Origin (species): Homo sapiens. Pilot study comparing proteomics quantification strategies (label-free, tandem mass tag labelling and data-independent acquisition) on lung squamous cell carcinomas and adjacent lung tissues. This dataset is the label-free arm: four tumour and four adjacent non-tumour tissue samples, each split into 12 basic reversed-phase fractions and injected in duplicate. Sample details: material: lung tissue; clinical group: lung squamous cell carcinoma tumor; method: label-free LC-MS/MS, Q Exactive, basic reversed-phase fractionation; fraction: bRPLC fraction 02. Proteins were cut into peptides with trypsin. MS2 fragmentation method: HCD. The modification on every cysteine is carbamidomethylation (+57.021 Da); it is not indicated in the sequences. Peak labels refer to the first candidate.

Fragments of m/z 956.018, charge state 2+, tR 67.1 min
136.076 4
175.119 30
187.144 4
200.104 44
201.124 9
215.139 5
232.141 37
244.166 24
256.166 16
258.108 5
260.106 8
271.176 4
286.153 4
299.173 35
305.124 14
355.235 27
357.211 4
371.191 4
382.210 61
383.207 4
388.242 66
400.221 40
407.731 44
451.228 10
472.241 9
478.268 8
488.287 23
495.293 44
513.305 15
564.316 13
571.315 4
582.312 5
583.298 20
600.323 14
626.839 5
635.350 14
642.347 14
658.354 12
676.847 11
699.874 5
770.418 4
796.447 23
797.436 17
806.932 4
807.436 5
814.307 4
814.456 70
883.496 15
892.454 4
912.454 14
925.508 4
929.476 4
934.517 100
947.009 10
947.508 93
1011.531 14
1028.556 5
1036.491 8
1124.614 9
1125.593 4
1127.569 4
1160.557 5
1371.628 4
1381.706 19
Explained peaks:
175.119  y1+ +R
232.141  y2+ +G
388.242  y3+ +R
600.323  y5+ +PD
814.456  y7+ +TL
929.476  y8+ +D
1028.556  y9+ +V
635.350  y11++ +QI
699.874  y12++ +E
806.932  y14++ +TI
200.104  b2+ +(carb)-GV
299.173  b3+ +V
400.221  b4+ +T
513.305  b5+ +I
642.347  b6+ +E
883.496  b8+ +QI
582.312  y5-H2O+
583.298  y5-NH3+
796.447  y7-H2O+
797.436  y7-NH3+
912.454  y8-NH3+
1011.531  y9-NH3+
1124.614  y10-NH3+
626.839  y11-NH3++
1381.706  y12-NH3+
382.210  b4-H2O+
495.293  b5-H2O+
271.176  a3+
947.009  precursor-H2O++
947.508  precursor-NH3++
187.144  int TI-CO
201.124  int VT
215.139  int TI
258.108  int EQ
371.191  int IEQ
472.241  int TIEQ
807.436  y14++ isotope
Leading candidate: (carb)-GVVTIEQIVDTLPDRGR (very high)
Elemental formula: C81H139N25O28
Theoretical neutral mass: 1910.0221 Da
Explained intensity: 68%
Bonds covered: 12 of 16
Protein's organism: Homo sapiens
Neutral mass: 1910.021 Da